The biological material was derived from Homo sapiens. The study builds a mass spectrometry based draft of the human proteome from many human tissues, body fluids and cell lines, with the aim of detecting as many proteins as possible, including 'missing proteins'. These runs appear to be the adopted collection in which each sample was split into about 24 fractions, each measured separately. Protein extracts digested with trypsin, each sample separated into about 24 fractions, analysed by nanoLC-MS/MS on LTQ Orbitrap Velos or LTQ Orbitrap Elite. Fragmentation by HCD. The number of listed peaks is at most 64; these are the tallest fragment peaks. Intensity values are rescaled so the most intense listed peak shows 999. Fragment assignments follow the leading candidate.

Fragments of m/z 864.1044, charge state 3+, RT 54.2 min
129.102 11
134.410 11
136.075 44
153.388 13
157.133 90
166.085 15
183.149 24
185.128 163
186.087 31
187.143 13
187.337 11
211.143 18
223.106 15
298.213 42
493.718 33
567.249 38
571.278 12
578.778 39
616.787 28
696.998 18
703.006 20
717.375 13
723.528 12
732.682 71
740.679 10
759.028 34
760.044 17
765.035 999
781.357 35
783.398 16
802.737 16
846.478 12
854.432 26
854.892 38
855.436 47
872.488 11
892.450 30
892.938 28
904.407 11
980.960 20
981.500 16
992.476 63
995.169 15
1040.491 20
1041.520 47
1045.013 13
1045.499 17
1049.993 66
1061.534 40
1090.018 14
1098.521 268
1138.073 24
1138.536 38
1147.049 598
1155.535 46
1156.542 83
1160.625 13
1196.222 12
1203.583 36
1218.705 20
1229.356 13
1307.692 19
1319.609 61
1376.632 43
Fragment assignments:
mz,ion
717.375,y_5
1061.534,y_8 +SEK
1160.625,y_9 +V
1307.692,y_10 +F
892.450,y_15++
992.476,y_17++ +AE
1049.993,y_18++ +D
1098.521,y_19++ +P
1147.049,y_20++ +P
765.035,y_20+++
1203.583,y_21++ +L
185.128,b_2 +AL
298.213,b_3 +L
855.436,y_14-NH3++
1090.018,y_19-NH3++
1138.536,y_20-NH3++
157.133,a_2
183.149,internal-LP-CO
186.087,internal-GQ
211.143,internal-LP
Best candidate: ALLPPDAEGPHGQFVSEKRVEQW - good
Share of listed intensity explained: 70%; Cleavages seen: 10 of 22; Protein: Carbonyl reductase [NADPH] 1 (CBR1, P16152); Precursor neutral mass: 2589.291 Da